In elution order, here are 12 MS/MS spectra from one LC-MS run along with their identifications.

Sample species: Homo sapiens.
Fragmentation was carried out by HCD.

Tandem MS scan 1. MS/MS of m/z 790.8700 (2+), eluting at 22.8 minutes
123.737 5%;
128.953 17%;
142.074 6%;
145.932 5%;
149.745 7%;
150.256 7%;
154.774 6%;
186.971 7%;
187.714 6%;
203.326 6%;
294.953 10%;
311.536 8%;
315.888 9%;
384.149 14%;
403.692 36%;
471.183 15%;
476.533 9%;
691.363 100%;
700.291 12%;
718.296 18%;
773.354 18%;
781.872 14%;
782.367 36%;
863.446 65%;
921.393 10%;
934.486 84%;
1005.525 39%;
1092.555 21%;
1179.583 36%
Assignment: ESGQSSAAATPSTTGTK (prob. 90%)
Modifications: none
Share of listed intensity explained: 72%
Residues whose order the peaks leave open: E1-Q4, A9-T10, P11-K17
Fragment ions:
691.363  y7+
863.446  y9+
934.486  y10+
1005.525  y11+
1092.555  y12+
1179.583  y13+
718.296  b8+
384.149  b4-H2O+
471.183  b5-H2O+
700.291  b8-H2O+
781.872  parent-H2O++
782.367  parent-NH3++

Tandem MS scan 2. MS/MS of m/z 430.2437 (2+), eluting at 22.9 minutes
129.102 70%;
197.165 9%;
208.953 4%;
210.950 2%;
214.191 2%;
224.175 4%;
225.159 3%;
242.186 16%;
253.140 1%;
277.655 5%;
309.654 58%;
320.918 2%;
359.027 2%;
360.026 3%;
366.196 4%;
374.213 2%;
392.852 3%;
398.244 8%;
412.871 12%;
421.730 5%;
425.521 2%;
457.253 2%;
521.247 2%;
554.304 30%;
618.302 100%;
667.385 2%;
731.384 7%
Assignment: KIPM[Oxidation]AQR (prob. 99%)
Modifications: oxidation on M4
Share of listed intensity explained: 69%
Residues whose order the peaks leave open: A5-R7
Fragment ions:
374.213  y3+
521.247  y4+
618.302  y5+
309.654  y5++
731.384  y6+
366.196  y6++
242.186  b2+
457.253  y4-CH4SO+
554.304  y5-CH4SO+
277.655  y5-CH4SO++
667.385  y6-CH4SO+
224.175  b2-H2O+
225.159  b2-NH3+
214.191  a2+
398.244  parent-CH4SO++
421.730  parent-NH3++

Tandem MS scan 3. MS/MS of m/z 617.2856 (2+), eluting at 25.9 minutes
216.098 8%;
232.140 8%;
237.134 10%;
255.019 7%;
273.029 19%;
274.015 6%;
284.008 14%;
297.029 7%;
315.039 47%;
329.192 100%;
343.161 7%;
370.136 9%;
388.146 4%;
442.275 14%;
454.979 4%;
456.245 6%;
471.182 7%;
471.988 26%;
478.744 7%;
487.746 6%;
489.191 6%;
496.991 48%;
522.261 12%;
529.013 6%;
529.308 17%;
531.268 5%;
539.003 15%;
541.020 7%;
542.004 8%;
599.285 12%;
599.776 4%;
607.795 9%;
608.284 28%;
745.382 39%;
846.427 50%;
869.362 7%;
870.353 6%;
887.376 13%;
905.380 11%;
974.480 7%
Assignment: GN[Deamidated]SQTESSLPGR (prob. 99%)
Modifications: deamidation on N2
Share of listed intensity explained: 56%
Residues whose order the peaks leave open: G1-N2, E6-S7, G11-R12
Fragment ions:
232.140  y2+
329.192  y3+
442.275  y4+
529.308  y5+
745.382  y7+
846.427  y8+
974.480  y9+
487.746  y9++
531.268  y10++
388.146  b4+
489.191  b5+
905.380  b9+
478.744  y9-H2O++
522.261  y10-H2O++
370.136  b4-H2O+
471.182  b5-H2O+
887.376  b9-H2O+
608.284  parent-H2O++
216.098  internal-SQ

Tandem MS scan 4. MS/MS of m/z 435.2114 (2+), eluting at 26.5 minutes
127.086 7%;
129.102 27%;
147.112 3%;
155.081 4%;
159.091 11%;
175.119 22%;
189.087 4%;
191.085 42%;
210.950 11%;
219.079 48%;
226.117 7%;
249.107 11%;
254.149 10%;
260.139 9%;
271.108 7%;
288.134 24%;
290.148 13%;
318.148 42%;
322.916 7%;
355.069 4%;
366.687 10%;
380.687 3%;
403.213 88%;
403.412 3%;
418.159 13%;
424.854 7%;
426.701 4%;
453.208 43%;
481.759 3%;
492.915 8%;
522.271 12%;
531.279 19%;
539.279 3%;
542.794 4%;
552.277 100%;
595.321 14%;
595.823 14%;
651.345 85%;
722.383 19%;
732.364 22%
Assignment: M[Oxidation]AVVYDR (prob. 99%)
Modifications: oxidation on M1
Share of listed intensity explained: 66%
Residues whose order the peaks leave open: none
Fragment ions:
175.119  y1+
290.148  y2+
453.208  y3+
552.277  y4+
651.345  y5+
722.383  y6+
219.079  b2+
318.148  b3+
155.081  b2-CH4SO+
254.149  b3-CH4SO+
191.085  a2+
403.213  parent-CH4SO++
426.701  parent-NH3++

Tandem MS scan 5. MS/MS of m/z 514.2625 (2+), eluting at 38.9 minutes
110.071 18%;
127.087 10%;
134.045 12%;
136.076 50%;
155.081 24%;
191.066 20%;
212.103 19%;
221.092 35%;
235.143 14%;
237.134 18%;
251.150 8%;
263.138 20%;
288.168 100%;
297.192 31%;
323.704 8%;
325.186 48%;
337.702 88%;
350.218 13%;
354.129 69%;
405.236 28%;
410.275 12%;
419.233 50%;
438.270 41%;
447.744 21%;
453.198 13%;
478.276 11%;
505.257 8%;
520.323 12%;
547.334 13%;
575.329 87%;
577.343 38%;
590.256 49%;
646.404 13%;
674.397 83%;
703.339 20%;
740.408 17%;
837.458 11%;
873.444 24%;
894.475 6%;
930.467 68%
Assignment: PGGIIHVYGD (prob. 99%)
Modifications: none
Share of listed intensity explained: 91%
Residues whose order the peaks leave open: none
Fragment ions:
134.045  y1+
191.066  y2+
354.129  y3+
453.198  y4+
590.256  y5+
703.339  y6+
873.444  y8+
930.467  y9+
155.081  b2+
212.103  b3+
325.186  b4+
438.270  b5+
575.329  b6+
288.168  b6++
674.397  b7+
337.702  b7++
837.458  b8+
419.233  b8++
894.475  b9+
447.744  b9++
127.087  a2+
297.192  a4+
410.275  a5+
547.334  a6+
646.404  a7+
505.257  parent-H2O++
221.092  internal-YG
235.143  internal-VY-CO
237.134  internal-HV
251.150  internal-IH
263.138  internal-VY
350.218  internal-IHV
110.071  imm H
136.076  imm Y

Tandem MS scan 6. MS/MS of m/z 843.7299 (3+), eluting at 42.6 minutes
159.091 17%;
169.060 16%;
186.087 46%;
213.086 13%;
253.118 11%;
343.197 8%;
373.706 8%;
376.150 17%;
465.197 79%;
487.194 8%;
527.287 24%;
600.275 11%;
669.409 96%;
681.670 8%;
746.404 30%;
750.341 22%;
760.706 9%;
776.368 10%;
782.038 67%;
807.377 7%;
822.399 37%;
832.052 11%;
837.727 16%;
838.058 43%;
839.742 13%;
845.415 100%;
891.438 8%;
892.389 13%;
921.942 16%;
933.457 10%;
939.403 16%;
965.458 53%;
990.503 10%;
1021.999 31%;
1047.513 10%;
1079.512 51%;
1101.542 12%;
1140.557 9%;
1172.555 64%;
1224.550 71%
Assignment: GQWDLSNYHLM[Oxidation]DLGHPHHSIR (prob. 90%)
Modifications: oxidation on M11
Share of listed intensity explained: 54%
Residues whose order the peaks leave open: G1-Q2, N7-D12, L13-H15, P16-R21
Fragment ions:
746.404  y6+
373.706  y6++
527.287  y9++
921.942  y15++
965.458  y16++
1021.999  y17++
1079.512  y18++
1172.555  y19++
782.038  y19+++
186.087  b2+
487.194  b4+
600.275  b5+
892.389  b15++
933.457  y16-CH4SO++
1047.513  y18-CH4SO++
1140.557  y19-CH4SO++
169.060  b2-NH3+
822.399  parent-CH4SO+++
837.727  parent-H2O+++
838.058  parent-NH3+++
376.150  internal-LM[Oxidation]D
159.091  imm W

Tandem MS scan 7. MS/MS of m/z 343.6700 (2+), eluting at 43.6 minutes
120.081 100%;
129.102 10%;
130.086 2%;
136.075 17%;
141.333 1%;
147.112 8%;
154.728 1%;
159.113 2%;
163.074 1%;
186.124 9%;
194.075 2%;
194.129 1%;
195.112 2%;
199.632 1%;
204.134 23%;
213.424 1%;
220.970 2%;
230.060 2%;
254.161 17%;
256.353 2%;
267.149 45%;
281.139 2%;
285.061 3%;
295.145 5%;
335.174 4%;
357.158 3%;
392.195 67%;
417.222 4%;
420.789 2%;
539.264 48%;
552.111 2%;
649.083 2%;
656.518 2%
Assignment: FFGMGK (prob. 99%)
Modifications: none
Share of listed intensity explained: 82%
Residues whose order the peaks leave open: none
Fragment ions:
147.112  y1+
204.134  y2+
335.174  y3+
392.195  y4+
539.264  y5+
295.145  b2+
129.102  y1-H2O+
130.086  y1-NH3+
186.124  y2-H2O+
267.149  a2+
120.081  imm F

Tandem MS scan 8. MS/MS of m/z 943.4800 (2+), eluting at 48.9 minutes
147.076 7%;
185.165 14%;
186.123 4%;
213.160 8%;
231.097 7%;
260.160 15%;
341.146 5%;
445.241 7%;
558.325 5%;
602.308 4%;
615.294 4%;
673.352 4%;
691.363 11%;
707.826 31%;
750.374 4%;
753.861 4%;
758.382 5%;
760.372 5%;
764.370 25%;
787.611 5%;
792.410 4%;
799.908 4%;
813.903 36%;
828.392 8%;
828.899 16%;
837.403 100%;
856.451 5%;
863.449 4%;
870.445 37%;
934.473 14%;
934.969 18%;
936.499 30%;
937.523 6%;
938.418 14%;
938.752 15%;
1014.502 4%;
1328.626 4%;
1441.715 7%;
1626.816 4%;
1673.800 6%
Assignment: LVPAGDHWHLSDLGQLQ (prob. 90%)
Modifications: none
Share of listed intensity explained: 64%
Residues whose order the peaks leave open: L1-V2, P3-L10, G14-Q15
Fragment ions:
147.076  y1+
260.160  y2+
445.241  y4+
558.325  y5+
673.352  y6+
760.372  y7+
1673.800  y15+
837.403  y15++
213.160  b2+
1328.626  b12+
1441.715  b13+
1626.816  b15+
813.903  b15++
870.445  b16++
856.451  y8-NH3+
828.392  y15-H2O++
828.899  y15-NH3++
185.165  a2+
934.473  parent-H2O++
934.969  parent-NH3++
341.146  internal-PAGD

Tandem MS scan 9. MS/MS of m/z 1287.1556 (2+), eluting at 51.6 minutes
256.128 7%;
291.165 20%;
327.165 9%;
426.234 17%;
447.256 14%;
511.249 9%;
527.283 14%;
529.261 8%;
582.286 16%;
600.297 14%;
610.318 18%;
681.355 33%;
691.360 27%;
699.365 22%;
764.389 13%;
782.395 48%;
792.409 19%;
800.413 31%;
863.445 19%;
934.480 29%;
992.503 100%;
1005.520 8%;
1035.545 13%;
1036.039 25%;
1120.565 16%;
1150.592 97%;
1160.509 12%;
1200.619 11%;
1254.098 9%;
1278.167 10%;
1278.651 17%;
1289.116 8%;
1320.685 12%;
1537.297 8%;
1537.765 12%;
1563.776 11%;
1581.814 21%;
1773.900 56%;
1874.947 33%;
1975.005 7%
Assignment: SSVPSAAVTPLNESLQPLGDYGVGSK (prob. 90%)
Modifications: none
Share of listed intensity explained: 68%
Residues whose order the peaks leave open: S1-V3, P4-A6, P10-L11, N12-E13, S14-L15, P17-D20, G22-V23, G24-K26
Fragment ions:
291.165  y3+
447.256  y5+
610.318  y6+
992.503  y10+
1120.565  y11+
1320.685  y13+
1563.776  y15+
1773.900  y17+
1874.947  y18+
1150.592  y23++
529.261  b6+
600.297  b7+
699.365  b8+
800.413  b9+
1581.814  b16+
256.128  b3-H2O+
511.249  b6-H2O+
582.286  b7-H2O+
681.355  b8-H2O+
1278.651  parent-NH3++
327.165  internal-PSAA
426.234  internal-TPLN
527.283  internal-PSAAVT

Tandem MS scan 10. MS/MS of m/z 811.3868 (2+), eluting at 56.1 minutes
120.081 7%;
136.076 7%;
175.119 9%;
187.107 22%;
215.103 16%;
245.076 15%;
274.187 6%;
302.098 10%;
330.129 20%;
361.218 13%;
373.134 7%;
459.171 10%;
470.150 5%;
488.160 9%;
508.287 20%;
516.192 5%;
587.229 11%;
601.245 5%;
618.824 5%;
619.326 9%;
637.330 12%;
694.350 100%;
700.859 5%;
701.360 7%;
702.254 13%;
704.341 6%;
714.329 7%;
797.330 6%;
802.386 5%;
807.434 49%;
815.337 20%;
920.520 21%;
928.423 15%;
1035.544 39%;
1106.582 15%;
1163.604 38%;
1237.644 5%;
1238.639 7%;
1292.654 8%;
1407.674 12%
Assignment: DVDEGADLLGEFSVR (prob. 99%)
Modifications: none
Share of listed intensity explained: 88%
Residues whose order the peaks leave open: D1-V2
Fragment ions:
175.119  y1+
274.187  y2+
361.218  y3+
508.287  y4+
637.330  y5+
694.350  y6+
807.434  y7+
920.520  y8+
1035.544  y9+
1106.582  y10+
1163.604  y11+
1292.654  y12+
1407.674  y13+
704.341  y13++
215.103  b2+
330.129  b3+
459.171  b4+
516.192  b5+
587.229  b6+
702.254  b7+
815.337  b8+
928.423  b9+
797.330  b8-H2O+
187.107  a2+
802.386  parent-H2O++
245.076  internal-DE
302.098  internal-DEG
373.134  internal-DEGA
120.081  imm F

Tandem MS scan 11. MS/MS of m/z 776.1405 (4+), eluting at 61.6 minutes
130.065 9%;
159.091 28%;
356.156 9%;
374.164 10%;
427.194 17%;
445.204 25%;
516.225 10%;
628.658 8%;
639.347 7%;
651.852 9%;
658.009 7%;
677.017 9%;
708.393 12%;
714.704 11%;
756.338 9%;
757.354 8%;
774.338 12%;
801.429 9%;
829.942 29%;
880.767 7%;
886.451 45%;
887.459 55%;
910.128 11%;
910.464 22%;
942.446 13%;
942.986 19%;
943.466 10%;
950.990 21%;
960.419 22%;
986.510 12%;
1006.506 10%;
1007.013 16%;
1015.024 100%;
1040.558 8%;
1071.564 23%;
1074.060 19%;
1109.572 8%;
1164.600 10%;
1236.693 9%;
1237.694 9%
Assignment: AGSSAAPTMWLGAQNGWLYVHSAVANWKK (prob. 90%)
Modifications: none
Share of listed intensity explained: 74%
Residues whose order the peaks leave open: A1-A5, P7-M9, Q14-N15, Y19-V20, H21-K29
Fragment ions:
1040.558  y9+
651.852  y11++
708.393  y12++
801.429  y13++
829.942  y14++
950.990  y16++
986.510  y17++
658.009  y17+++
1015.024  y18++
677.017  y18+++
1071.564  y19++
714.704  y19+++
1164.600  y20++
886.451  y23+++
910.128  y24+++
374.164  b5+
445.204  b6+
774.338  b9+
960.419  b10+
1006.506  y18-NH3++
356.156  b5-H2O+
427.194  b6-H2O+
756.338  b9-H2O+
516.225  internal-PTMW
159.091  imm W
910.464  y24+++ isotope
1007.013  y18-NH3++ isotope

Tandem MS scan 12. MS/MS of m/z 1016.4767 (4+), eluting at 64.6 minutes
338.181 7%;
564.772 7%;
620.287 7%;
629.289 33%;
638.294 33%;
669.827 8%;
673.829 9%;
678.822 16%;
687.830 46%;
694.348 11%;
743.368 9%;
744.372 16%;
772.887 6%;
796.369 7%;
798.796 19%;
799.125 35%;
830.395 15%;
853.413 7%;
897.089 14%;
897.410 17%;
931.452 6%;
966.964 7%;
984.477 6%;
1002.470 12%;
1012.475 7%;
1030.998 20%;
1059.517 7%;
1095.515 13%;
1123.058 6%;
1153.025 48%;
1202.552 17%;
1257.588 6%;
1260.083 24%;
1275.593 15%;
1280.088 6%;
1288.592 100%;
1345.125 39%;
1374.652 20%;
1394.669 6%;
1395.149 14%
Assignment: SLYHELSTAGSEVIGDVDEGADLLGEFSVRDDFFGMGK (prob. 90%)
Modifications: none
Share of listed intensity explained: 79%
Residues whose order the peaks leave open: S1-L6, S11-E12, G20-A21, D22-L24, G25-K38
Fragment ions:
796.369  y14++
966.964  y17++
1030.998  y19++
1095.515  y20++
1153.025  y21++
1202.552  y22++
1260.083  y23++
1288.592  y24++
1345.125  y25++
897.089  y25+++
1394.669  y26++
743.368  b6+
830.395  b7+
931.452  b8+
1002.470  b9+
1059.517  b10+
1275.593  b12+
638.294  b12++
1374.652  b13+
687.830  b13++
744.372  b14++
772.887  b15++
1280.088  y24-NH3++
984.477  b9-H2O+
564.772  b11-H2O++
1257.588  b12-H2O+
629.289  b12-H2O++
678.822  b13-H2O++